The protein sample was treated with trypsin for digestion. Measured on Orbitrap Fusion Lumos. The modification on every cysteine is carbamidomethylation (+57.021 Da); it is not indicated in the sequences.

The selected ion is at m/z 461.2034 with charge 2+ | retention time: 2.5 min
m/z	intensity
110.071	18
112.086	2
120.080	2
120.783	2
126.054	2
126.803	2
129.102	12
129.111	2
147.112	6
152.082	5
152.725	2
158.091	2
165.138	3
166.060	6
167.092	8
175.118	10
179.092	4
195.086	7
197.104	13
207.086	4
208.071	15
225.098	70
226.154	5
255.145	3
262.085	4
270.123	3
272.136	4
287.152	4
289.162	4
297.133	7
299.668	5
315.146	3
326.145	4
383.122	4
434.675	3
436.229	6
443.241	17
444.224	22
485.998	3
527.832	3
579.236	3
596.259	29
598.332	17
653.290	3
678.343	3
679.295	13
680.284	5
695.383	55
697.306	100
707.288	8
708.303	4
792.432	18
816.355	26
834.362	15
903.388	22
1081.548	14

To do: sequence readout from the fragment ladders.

The precursor ion at m/z 461.2034 carries charge 2+, so its neutral mass is 920.392 Da.

y series, C-terminal end first, starting from the mass of water plus a proton (19.018):
y1 175.118: +156.100 = R
y2 289.162: +114.044 = N
y3 436.229: +147.067 = F
y4 596.259: +160.030 = C(+57.02)
y5 697.306: +101.047 = T
y6 834.362: +137.056 = H
Last y ion to whole peptide (MH+): 87.04 = S

Reading the b ions from the N-terminus, with a proton (1.007) as the start:
b2 225.098: +224.091 = possibly H + S (order not shown)
b3 326.145: +101.047 = T

Peptide matched to the spectrum: SHTCFNR, computed mass 920.392 Da.

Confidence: 99%
What each peak is: immonium H = 110.07, immonium R-NH3 = 112.09, immonium F = 120.08, y1-NH3 = 158.09, y1 = 175.12, a2 = 197.10, b2-H2O = 207.09, b2 = 225.10, internal TC = 262.09, y2-NH3 = 272.14, y2 = 289.16, b3 = 326.15, y3 = 436.23, y4-NH3 = 579.24, y4 = 596.26, y5-H2O = 679.30, y5-NH3 = 680.28, y5 = 697.31, y6-H2O = 816.36, y6 = 834.36